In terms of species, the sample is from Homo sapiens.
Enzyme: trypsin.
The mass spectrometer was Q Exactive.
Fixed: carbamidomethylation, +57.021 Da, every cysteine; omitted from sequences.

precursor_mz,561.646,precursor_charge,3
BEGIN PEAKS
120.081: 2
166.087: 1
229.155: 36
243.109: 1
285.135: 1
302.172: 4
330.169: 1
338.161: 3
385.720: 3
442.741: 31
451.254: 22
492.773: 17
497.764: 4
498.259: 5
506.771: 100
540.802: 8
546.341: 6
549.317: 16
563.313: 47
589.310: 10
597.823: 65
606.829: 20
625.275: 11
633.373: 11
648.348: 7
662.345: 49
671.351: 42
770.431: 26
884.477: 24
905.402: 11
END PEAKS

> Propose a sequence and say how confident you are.
RLYLSHNQLSEIPL - high, 99%

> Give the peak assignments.
229.155 -> y2; 243.109 -> internal-NQ; 330.169 -> internal-LSE; 385.720 -> b6 2+; 442.741 -> b7 2+; 497.764 -> b8-H2O 2+; 498.259 -> b8-NH3 2+; 506.771 -> b8 2+; 546.341 -> b4; 563.313 -> b9 2+; 597.823 -> b10-H2O 2+; 606.829 -> b10 2+; 633.373 -> b5; 662.345 -> b11-H2O 2+; 671.351 -> b11 2+; 770.431 -> b6; 884.477 -> b7

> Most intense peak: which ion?
The ion observed at m/z 506.771 is b8 2+. It represents the first 8 residues (RLYLSHNQ), charge 2+.

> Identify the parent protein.
Asporin (ASPN, Q9BXN1), residues 154 to 167.

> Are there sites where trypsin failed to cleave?
No cut occurred after R1, so the count is 1.